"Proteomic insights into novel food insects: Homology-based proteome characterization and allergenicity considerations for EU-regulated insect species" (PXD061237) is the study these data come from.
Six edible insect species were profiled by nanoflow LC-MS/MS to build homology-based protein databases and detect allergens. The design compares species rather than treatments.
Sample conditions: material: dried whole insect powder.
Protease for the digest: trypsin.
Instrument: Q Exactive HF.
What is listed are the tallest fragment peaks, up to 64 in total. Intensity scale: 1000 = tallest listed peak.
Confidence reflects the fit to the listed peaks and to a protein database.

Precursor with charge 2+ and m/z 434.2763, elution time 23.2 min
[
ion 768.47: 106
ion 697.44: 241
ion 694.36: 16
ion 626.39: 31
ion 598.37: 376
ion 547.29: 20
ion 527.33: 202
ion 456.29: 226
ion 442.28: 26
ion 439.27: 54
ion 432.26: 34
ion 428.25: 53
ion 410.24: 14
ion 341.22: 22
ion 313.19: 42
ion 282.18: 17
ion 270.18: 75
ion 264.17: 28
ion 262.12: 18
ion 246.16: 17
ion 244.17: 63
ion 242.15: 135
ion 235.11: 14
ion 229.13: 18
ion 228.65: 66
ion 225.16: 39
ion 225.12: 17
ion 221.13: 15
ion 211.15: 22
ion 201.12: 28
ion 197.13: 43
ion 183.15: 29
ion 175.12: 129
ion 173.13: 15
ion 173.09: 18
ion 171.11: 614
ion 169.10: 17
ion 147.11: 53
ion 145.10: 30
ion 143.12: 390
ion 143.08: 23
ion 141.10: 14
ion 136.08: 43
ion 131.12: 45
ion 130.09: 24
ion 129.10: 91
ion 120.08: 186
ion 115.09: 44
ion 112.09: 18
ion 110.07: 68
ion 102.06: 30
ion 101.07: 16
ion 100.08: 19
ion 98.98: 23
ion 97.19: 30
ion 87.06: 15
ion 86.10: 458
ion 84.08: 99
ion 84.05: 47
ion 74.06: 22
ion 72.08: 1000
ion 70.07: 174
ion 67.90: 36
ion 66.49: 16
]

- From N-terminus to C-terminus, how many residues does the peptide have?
  It has 9 residues.

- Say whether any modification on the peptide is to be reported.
  No, there is none to report.

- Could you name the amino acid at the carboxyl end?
  Arginine (R)

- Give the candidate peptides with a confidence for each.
  VAAVALAPR (high); VAAVALPAR (very low)
These differ by one swap of neighbours.

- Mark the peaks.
  immonium V 72.08
b2 171.11
immonium L/I 86.10
a2 143.12
y7 697.44
y4 456.29
y5 527.33
immonium P 70.07
b3 242.15
y1 175.12
y8 768.47
y4^2 228.65
y4-NH3 439.27
internal AA-CO 115.09
internal AAVA 313.19
y6 626.39
y5^2 264.17
internal AA 143.08
b4 341.22
immonium R-NH3 112.09
internal AP 169.10
internal LAP 282.18
internal AP-CO 141.10